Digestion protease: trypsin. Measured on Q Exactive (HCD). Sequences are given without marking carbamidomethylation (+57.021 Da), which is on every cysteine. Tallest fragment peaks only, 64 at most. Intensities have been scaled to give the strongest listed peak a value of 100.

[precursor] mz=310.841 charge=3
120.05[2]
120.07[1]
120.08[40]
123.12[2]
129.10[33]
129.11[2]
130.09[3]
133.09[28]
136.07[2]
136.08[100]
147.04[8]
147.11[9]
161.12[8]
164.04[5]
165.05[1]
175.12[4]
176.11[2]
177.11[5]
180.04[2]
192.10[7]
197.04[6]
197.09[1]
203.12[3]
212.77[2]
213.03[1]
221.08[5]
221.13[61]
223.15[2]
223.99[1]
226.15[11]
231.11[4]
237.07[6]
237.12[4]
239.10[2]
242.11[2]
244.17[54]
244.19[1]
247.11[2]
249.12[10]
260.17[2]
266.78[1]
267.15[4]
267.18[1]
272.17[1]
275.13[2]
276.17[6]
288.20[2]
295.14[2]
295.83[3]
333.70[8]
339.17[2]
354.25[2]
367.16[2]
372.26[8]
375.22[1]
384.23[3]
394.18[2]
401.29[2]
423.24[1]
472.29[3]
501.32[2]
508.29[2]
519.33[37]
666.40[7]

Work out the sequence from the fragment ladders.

Since the precursor at m/z 310.841 has charge 3+, its neutral mass is 929.501 Da.

y fragments, read from the C-terminus, starting with one water and one proton (19.018):
y1 147.11: +128.09 = K
y2 244.17: +97.06 = P
y3 372.26: +128.09 = K
y4 519.33: +147.07 = F
y5 666.40: +147.07 = F
Interval from the last y ion to the full peptide (MH+): 264.11 = possibly T + Y (order not shown)

Sequence with mass gaps: {264.11}FFKPK.

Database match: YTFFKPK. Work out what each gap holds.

YT weighs 264.111, for the gap of 264.11.
Whole peptide: calculated 929.501 Da, measured 929.501.

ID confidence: confident, 99%
Peaks accounted for: 120.08 = immonium F; 129.10 = y1-H2O; 130.09 = y1-NH3; 136.08 = immonium Y; 147.11 = y1; 221.13 = internal TF-CO; 226.15 = y2-H2O; 231.11 = internal TF-H2O; 237.12 = a2; 244.17 = y2; 247.11 = b2-H2O; 249.12 = internal TF; 260.17 = y4²⁺; 267.15 = internal FF-CO; 276.17 = internal FK; 295.14 = internal FF; 333.70 = y5²⁺; 354.25 = y3-H2O; 372.26 = y3; 375.22 = y6-H2O²⁺; 384.23 = y6²⁺; 394.18 = b3-H2O; 423.24 = internal FFK; 501.32 = y4-H2O; 519.33 = y4; 666.40 = y5